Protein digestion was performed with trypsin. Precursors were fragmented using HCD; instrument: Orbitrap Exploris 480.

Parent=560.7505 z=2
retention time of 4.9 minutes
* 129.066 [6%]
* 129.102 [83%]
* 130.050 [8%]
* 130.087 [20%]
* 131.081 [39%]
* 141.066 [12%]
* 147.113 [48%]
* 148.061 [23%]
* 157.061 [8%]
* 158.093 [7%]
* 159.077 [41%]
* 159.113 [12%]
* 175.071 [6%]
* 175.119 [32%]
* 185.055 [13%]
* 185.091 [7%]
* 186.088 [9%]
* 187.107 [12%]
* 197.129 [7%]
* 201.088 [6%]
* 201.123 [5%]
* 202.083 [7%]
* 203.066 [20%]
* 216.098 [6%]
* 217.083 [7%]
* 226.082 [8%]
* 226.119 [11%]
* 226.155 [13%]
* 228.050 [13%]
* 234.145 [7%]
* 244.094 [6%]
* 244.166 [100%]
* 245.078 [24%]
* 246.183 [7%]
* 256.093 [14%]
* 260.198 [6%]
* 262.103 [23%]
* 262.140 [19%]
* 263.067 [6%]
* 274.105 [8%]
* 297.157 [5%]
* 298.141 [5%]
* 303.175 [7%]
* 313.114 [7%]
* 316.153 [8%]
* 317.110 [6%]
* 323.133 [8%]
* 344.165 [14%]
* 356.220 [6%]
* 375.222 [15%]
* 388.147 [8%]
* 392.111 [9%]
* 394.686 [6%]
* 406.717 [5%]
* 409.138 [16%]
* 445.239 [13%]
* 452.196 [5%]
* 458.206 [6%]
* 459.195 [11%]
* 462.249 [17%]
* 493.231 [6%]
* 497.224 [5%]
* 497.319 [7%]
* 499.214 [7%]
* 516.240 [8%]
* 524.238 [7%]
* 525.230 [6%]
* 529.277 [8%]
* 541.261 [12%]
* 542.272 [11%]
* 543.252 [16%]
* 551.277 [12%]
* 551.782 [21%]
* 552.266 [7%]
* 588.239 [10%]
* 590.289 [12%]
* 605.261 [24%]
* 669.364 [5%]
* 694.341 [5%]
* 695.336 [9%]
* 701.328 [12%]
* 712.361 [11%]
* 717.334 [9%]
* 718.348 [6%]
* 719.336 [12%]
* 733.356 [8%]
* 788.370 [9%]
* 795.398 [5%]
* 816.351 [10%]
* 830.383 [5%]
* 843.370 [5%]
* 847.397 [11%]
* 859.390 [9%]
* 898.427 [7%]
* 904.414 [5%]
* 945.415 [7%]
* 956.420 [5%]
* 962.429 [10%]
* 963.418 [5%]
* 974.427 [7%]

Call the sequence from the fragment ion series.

The precursor is at m/z 560.7505, its charge is 2+, and its neutral mass is 1119.486 Da.

y series, C-terminal end first, starting from the mass of water plus a proton (19.018):
y1 148.061: +129.043 = E
y2 262.103: +114.042 = N
y3 409.138: +147.035 = M(+15.99)
y5 605.261: +196.123 = a mass that would fit P + V
y6 733.356: +128.095 = K
y7 847.397: +114.041 = N
y8 962.429: +115.032 = D
From the final y ion to the full peptide (MH+): 158.06 = a mass that would fit A + S, or G + T

The b series is read from the N-terminus and starts from a proton (1.007):
b2 159.077: +158.070 = a mass that would fit A + S, or G + T
b3 274.105: +115.028 = D
b4 388.147: +114.042 = N
b5 516.240: +128.093 = K
b7 712.361: +196.121 = a mass that would fit P + V
b8 859.390: +147.029 = M(+15.99)
(MH+ - H2O) less the final b ion: 243.09 = a mass that would fit D + Q, or E + N, or G + W

The steps fix <gap 158.070>DNK<gap 196.121>M[Oxidation]NE, where a mass stands for residues that they leave open.

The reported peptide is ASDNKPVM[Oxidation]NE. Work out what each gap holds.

- AS: calculated 158.069, observed 158.070
- PV: calculated 196.121, observed 196.121
The whole peptide comes to 1119.487 Da, against 1119.486 measured.

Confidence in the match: very strong, 99%
What each peak is: y1-H2O = 130.05, a2 = 131.08, b2-H2O = 141.07, y1 = 148.06, b2 = 159.08, y2-H2O = 244.09, y2-NH3 = 245.08, b3-H2O = 256.09, y2 = 262.10, b3 = 274.11, b6-H2O^2 = 298.14, int SDN = 317.11, int PVM[Oxidation] = 344.17, b4 = 388.15, y3-NH3 = 392.11, y3 = 409.14, int PVM[Oxidation]N = 458.21, y9-CH4SO^2 = 493.23, b5-NH3 = 499.21, b5 = 516.24, y9^2 = 525.23, y5-CH4SO = 541.26, y5-NH3 = 588.24, y5 = 605.26, b7-NH3 = 695.34, b7 = 712.36, y6 = 733.36, b8-CH4SO = 795.40, y7 = 847.40, b8 = 859.39, y8-CH4SO = 898.43, b9-NH3 = 956.42, y8 = 962.43